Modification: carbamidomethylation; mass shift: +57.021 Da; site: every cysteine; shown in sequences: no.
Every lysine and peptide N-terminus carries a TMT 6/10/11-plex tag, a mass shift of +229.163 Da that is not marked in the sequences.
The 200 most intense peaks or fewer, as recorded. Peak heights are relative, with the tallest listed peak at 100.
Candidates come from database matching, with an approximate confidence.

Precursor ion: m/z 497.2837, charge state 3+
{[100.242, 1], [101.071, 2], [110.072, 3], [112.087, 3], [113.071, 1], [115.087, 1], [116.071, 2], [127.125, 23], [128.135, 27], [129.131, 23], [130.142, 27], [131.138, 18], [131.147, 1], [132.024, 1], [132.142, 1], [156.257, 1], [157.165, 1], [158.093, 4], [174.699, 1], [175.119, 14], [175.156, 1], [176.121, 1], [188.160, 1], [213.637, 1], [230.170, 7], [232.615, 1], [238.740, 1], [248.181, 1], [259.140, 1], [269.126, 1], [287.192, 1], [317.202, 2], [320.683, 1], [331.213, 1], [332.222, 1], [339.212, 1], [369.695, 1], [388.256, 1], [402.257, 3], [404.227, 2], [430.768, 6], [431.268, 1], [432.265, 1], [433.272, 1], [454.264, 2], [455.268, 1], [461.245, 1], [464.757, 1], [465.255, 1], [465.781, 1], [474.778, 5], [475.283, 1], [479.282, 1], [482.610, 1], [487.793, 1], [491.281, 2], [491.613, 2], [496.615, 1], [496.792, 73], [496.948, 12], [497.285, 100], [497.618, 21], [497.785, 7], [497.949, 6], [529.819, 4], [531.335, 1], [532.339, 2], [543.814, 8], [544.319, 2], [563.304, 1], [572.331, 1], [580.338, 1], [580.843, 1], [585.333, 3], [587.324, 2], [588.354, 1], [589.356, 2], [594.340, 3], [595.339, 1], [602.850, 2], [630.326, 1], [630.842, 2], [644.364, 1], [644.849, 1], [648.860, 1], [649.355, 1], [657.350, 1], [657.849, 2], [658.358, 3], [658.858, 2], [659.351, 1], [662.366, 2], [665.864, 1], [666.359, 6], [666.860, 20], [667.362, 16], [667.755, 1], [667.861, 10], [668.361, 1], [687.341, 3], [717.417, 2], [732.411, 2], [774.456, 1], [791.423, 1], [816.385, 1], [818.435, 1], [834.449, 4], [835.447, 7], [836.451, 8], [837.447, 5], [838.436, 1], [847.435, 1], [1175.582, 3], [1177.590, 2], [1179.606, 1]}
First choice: SKEGPETQR
Conf.: 99%
Molecular formula: C57[13C]8H110N16[15N]2O21
Monoisotopic mass: 1488.8302 Da
Backbone bonds with an ion: 7 of 8
Protein's organism: Gallus gallus
Neutral mass: 1488.829 Da
Order not fixed by the main ion series: P5-E6
Ion assignments: 175.119 -> y1, 404.227 -> y3, 630.326 -> y5, 687.341 -> y6, 816.385 -> y7, 587.324 -> y8++, 317.202 -> b1, 402.257 -> b3++, 430.768 -> b4++, 543.814 -> b6++, 594.340 -> b7++, 658.358 -> b8++, 158.093 -> y1-NH3, 585.333 -> b7-H2O++, 649.355 -> b8-H2O++, 491.281 -> p-H2O+++, 497.285 -> p+++, 101.071 -> immonium Q, 112.087 -> immonium R-NH3, 230.170 -> whole tag, 127.125 -> reporter ion, 128.135 -> reporter ion, 129.131 -> reporter ion, 130.142 -> reporter ion, 131.138 -> reporter ion, 131.147 -> reporter ion, 132.142 -> reporter ion isotope, 176.121 -> y1 isotope, 431.268 -> b4++ isotope, 491.613 -> p-H2O+++ isotope, 497.618 -> p+++ isotope, 497.949 -> p+++ 2nd isotope, 544.319 -> b6++ isotope, 658.858 -> b8++ isotope

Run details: The sample comes from Gallus gallus. The sample: strain: specific-pathogen-free chicken; material: bursa of Fabricius; fraction: 8. Digestion of the proteins employed trypsin. Spectra were acquired by HCD fragmentation; the instrument was Q Exactive Plus.